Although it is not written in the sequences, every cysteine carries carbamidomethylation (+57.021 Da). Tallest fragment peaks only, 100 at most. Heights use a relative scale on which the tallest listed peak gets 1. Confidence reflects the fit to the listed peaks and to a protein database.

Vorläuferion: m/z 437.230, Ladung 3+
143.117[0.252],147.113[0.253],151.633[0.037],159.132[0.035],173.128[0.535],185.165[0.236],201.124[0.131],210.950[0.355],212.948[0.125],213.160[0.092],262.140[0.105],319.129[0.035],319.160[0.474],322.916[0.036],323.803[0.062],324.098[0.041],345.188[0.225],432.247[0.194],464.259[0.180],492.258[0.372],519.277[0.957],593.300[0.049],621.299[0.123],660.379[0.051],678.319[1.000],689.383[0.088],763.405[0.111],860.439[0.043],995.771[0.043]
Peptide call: RTSFEGISIGDK - confident, 99%
Modifications: none
Bond coverage: 9 of 11
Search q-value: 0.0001
Protein: rRNA biogenesis protein RRP5 (let-716, Q18038)
Residues: 328-339
Species: Caenorhabditis elegans
Precursor neutral mass: 1308.668 Da
Fragment ions: 147.113 is y1, 173.128 is internal IS-CO, 201.124 is internal IS, 262.140 is y2, 319.160 is y3, 345.188 is b3, 432.247 is y4, 464.259 is a4, 492.258 is b4, 519.277 is y5, 593.300 is a5, 621.299 is b5, 678.319 is b6, 689.383 is y7

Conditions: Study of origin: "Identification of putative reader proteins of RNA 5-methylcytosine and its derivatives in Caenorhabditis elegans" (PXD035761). Source organism: Caenorhabditis elegans. Sample details: material: whole worm lysate, RNA bait pulldown; time: gravid adult; medium: NGM plates with E. coli HB101. The protease used was trypsin. Spectra from Q Exactive. Processing: isotope clusters collapsed and converted to charge 1; other peaks left as measured.